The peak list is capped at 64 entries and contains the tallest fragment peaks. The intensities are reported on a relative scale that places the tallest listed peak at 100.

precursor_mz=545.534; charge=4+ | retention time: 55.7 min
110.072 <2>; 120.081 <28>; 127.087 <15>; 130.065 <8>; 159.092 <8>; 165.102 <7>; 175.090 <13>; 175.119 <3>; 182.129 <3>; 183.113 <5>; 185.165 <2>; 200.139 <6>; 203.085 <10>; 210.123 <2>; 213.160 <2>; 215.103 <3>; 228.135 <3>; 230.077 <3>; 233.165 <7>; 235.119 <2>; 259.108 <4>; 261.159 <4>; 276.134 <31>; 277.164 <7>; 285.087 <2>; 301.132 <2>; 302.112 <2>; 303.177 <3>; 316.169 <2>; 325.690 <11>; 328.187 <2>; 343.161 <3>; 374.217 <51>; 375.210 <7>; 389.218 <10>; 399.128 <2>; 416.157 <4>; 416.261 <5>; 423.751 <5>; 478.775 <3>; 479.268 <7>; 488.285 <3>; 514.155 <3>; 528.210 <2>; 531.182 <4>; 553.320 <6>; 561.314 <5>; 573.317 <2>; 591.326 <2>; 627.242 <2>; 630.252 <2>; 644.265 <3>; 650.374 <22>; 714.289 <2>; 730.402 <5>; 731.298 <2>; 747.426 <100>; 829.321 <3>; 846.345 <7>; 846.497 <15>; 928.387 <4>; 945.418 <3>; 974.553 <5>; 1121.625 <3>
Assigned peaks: 175.119 y1+ | 303.177 y2+ | 416.261 y3+ | 553.320 y4+ | 277.164 y4++ | 650.374 y5+ | 325.690 y5++ | 747.426 y6+ | 374.217 y6++ | 846.497 y7+ | 423.751 y7++ | 974.553 y8+ | 1121.625 y9+ | 561.314 y9++ | 203.085 b2+ | 316.169 b3+ | 846.345 b7+ | 945.418 b8+ | 730.402 y6-NH3+ | 479.268 y8-NH3++ | 528.210 b5-NH3+ | 714.289 b6-NH3+ | 829.321 b7-NH3+ | 928.387 b8-NH3+ | 175.090 a2+ | 185.165 internal VL-CO | 200.139 internal QV-CO | 213.160 internal VL | 215.103 internal DV | 228.135 internal QV | 230.077 internal DN | 233.165 internal LF-CO | 235.119 internal PH | 261.159 internal LF | 276.134 internal FQ | 301.132 internal NW | 302.112 internal WD | 328.187 internal DVL | 343.161 internal IDN | 389.218 internal LFQ | 416.157 internal DNW | 488.285 internal VLFQ | 531.182 internal DNWD | 573.317 internal PPHIQ | 110.072 imm(H) | 120.081 imm(F) | 159.092 imm(W)
Rank 1: AMIDNWDVLFQVPPHIQR (confident)
Modifications: none | Elemental formula: C100H151N27O26S | Backbone bonds with an ion: 13 of 17 | Organism: Homo sapiens | Measured neutral mass: 2178.107 Da

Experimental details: Biological source: Homo sapiens. Protease used: trypsin. Fragmentation method: HCD.